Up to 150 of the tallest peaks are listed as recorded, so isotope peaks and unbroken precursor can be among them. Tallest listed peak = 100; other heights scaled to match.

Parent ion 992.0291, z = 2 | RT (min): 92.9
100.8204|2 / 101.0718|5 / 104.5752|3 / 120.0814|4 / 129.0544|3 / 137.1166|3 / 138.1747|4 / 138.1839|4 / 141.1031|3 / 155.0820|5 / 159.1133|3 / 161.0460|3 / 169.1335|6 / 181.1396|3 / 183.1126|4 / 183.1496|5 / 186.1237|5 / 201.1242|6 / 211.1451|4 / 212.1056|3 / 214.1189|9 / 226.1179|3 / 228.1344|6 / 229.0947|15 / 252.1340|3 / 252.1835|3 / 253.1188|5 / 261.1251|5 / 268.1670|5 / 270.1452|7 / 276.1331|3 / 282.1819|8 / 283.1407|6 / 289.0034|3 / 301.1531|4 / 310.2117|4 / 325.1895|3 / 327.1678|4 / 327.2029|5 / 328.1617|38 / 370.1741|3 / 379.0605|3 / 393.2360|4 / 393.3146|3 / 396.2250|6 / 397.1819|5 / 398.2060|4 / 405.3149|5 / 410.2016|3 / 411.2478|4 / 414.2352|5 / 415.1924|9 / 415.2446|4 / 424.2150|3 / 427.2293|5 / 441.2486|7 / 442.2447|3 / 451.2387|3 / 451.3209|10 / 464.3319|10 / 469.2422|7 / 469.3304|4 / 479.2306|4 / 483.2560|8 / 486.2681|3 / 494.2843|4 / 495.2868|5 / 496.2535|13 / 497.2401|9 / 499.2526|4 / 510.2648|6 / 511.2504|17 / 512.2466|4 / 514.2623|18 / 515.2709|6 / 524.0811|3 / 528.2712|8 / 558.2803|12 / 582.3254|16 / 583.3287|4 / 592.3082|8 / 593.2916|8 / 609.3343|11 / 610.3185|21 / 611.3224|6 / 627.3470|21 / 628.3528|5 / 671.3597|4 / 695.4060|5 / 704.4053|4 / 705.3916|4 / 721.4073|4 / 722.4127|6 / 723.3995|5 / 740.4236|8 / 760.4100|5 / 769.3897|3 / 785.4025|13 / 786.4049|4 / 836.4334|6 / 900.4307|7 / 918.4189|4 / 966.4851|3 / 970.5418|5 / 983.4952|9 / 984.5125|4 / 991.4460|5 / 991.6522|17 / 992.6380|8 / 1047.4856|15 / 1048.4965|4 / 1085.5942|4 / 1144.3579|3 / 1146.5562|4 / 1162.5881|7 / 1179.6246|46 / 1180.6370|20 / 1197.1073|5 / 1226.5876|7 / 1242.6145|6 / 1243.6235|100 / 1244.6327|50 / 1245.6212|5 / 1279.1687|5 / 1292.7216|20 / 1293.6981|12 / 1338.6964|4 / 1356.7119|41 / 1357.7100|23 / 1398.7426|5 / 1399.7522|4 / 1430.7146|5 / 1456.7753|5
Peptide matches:
1. ISVNNVLPVFDNLM(+15.99)QQK(+8.01) 0.99
PTMs: oxidation on M14 and a heavy SILAC label on K17
Monoisotopic mass: 1982.0386 Da
Matched intensity: 61%
From protein: Cathepsin D (CTSD, P07339)
Stretches of unproven order: I1-S2, V3-N4, Q15-K17
Assignments: 411.2478 -> y3, 558.2803 -> y4, 671.3597 -> y5, 785.4025 -> y6, 900.4307 -> y7, 1047.4856 -> y8, 1146.5562 -> y9, 1243.6235 -> y10, 1356.7119 -> y11, 201.1242 -> b2, 414.2352 -> b4, 528.2712 -> b5, 627.3470 -> b6, 740.4236 -> b7, 137.1166 -> y1-18, 393.2360 -> y3-18, 494.2843 -> y4-64, 721.4073 -> y6-64, 836.4334 -> y7-64, 1179.6246 -> y10-64, 1226.5876 -> y10-17, 1338.6964 -> y11-18, 183.1126 -> b2-18, 282.1819 -> b3-18, 396.2250 -> b4-18, 510.2648 -> b5-18, 511.2504 -> b5-17, 609.3343 -> b6-18, 610.3185 -> b6-17, 722.4127 -> b7-18, 723.3995 -> b7-17, 983.4952 -> precursor-17(2+), 183.1496 -> internal-LP-28, 186.1237 -> internal-VN-28, 211.1451 -> internal-LP, 214.1189 -> internal-VN, 228.1344 -> internal-NL, 229.0947 -> internal-NN, 261.1251 -> internal-LM(+15.99), 310.2117 -> internal-VLP, 327.2029 -> internal-NVL, 328.1617 -> internal-VNN, 415.1924 -> internal-SVNN, 427.2293 -> internal-VNNV, 441.2486 -> internal-NNVL, 101.0718 -> imm(Q), 120.0814 -> imm(F), 611.3224 -> b6-17 iso1, 628.3528 -> b6 iso1, 786.4049 -> y6 iso1, 1048.4965 -> y8 iso1, 1180.6370 -> y10-64 iso1, 1244.6327 -> y10 iso1, 1357.7100 -> y11 iso1

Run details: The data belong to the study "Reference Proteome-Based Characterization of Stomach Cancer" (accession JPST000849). Biological source: Homo sapiens. Sample details: strain: SNU-1; material: cells; health: stomach cancer; fraction: fraction 7. The proteins had been digested by trypsin. MS/MS on Q Exactive, fragmentation by HCD.